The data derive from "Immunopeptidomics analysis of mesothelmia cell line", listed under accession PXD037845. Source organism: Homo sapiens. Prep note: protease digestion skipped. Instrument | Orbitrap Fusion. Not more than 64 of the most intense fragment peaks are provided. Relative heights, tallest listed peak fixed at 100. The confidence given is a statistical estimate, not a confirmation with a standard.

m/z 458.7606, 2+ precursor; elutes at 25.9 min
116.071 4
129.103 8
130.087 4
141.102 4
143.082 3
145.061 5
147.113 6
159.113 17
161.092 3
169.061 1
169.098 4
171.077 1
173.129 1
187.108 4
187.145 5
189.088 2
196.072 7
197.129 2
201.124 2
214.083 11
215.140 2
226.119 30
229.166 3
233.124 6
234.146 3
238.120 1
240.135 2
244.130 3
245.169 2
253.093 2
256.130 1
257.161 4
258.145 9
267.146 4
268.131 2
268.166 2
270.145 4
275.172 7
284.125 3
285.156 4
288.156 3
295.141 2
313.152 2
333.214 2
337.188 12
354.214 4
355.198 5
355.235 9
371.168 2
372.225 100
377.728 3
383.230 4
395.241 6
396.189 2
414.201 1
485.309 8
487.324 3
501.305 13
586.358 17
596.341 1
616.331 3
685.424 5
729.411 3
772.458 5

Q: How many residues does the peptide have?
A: Peptide length = 9 residues.

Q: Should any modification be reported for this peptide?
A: No reportable modification.

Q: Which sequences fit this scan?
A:
#1 GSSVTIPQK (99%)

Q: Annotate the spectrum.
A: y1-H2O 129.103; y1-NH3 130.087; b2 145.061; y1 147.113; internal SV-CO 159.113; internal SV-H2O 169.098; internal VT-CO 173.129; internal SV 187.108; internal TI-CO 187.145; internal TI-H2O 197.129; internal VT 201.124; b3-H2O 214.083; internal TI 215.140; internal PQ 226.119; y2-H2O 257.161; y2-NH3 258.145; internal SVT-H2O 270.145; y2 275.172; internal SVT 288.156; b4-H2O 313.152; y3-H2O 354.214; y3-NH3 355.198; y3 372.225; y7-H2O++ 377.728; b5-H2O 414.201; y4 485.309; y5 586.358; y6 685.424; y7 772.458
Likely also present: STIDPAVSK, 2+, precursor 459.25. Ions: b2 189.088; y2 234.146; y3 333.214; y5 501.305; y6 616.331; y7 729.411